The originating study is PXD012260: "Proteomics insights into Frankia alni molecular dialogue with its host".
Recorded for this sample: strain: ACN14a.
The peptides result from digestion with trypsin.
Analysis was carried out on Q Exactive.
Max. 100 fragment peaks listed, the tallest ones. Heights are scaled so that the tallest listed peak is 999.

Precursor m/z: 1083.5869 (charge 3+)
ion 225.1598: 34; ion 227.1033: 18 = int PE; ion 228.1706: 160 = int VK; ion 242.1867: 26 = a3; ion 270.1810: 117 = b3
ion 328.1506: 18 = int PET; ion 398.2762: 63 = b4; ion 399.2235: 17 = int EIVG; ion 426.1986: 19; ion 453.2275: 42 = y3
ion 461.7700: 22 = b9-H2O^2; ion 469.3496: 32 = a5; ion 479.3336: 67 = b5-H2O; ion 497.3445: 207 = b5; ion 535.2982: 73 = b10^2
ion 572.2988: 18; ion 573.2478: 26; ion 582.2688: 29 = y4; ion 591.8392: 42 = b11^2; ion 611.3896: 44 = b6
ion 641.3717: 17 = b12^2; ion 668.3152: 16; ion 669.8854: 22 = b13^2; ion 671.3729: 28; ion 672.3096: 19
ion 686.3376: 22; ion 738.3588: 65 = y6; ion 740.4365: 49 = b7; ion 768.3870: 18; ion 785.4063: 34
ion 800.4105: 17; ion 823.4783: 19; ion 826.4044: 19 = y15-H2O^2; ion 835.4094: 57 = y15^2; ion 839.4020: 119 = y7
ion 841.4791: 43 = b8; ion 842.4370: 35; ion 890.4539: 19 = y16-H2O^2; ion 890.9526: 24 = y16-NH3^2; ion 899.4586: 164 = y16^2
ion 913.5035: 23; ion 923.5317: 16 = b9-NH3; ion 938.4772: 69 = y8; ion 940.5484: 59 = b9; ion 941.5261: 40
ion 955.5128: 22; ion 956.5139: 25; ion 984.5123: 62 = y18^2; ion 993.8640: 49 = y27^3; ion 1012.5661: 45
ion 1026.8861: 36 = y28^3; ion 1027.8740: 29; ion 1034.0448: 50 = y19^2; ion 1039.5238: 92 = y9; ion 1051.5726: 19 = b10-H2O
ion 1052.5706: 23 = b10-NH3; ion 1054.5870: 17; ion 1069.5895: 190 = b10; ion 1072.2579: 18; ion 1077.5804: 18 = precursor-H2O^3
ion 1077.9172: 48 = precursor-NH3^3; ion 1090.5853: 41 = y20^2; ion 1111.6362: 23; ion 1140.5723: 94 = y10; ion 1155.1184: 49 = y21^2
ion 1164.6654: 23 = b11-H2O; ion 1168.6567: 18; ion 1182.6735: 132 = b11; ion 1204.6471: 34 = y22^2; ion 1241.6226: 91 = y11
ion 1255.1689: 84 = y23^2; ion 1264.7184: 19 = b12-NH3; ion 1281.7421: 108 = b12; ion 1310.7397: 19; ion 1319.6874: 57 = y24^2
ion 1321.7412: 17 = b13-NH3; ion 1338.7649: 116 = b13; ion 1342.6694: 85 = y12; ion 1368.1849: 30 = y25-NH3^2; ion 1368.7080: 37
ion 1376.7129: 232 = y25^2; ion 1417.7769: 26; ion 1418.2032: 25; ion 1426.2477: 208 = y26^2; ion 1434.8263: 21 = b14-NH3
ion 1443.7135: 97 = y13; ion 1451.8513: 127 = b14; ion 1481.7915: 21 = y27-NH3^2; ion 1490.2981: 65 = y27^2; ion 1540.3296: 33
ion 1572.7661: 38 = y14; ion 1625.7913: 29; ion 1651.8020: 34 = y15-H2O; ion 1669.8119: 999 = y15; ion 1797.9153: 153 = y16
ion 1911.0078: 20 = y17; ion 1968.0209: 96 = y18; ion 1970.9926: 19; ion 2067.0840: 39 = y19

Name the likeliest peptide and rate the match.
GIVKVNETVEIVGIKPETTTTTVTGVEMFR
Posterior probability: 99%